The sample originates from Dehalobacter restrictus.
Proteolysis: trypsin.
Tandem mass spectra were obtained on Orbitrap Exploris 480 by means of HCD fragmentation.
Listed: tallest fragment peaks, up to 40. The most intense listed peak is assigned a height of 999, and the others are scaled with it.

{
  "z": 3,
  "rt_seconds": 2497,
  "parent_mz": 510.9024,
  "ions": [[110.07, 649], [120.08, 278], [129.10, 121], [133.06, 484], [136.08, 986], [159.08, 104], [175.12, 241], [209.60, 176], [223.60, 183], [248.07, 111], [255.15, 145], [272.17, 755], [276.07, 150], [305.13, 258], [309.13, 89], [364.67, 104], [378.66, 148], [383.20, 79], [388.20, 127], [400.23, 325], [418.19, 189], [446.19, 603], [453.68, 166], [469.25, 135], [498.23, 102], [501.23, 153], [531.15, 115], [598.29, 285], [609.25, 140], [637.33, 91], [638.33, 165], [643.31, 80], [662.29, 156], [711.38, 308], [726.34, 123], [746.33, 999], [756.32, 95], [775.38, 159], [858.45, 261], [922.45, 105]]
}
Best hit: HGNHYFIEM(ox)NPR
Posterior probability: 99%
Other contenders: none in contention
Modifications: oxidation on M9
Molecular formula: C67H95N21O19S
Theoretical neutral mass: 1529.6834 Da
Precursor error: +1.3 ppm
Matched intensity: 62%
Backbone bonds with an ion: 7 of 11
Observed mass: 1529.685 Da
Marked peaks: 136.08: immonium Y, 272.17: y2, 110.07: immonium H, 446.19: b4, 711.38: y6-CH4SO, 598.29: y5-CH4SO, 120.08: immonium F, 858.45: y7-CH4SO, 305.13: b5++, 175.12: y1, 418.19: a4, 223.60: b4++, 775.38: y6, 662.29: y5, 378.66: b6++, 255.15: y2-NH3, 609.25: b5, 469.25: y4-CH4SO, 922.45: y7, 756.32: b6, 309.13: b3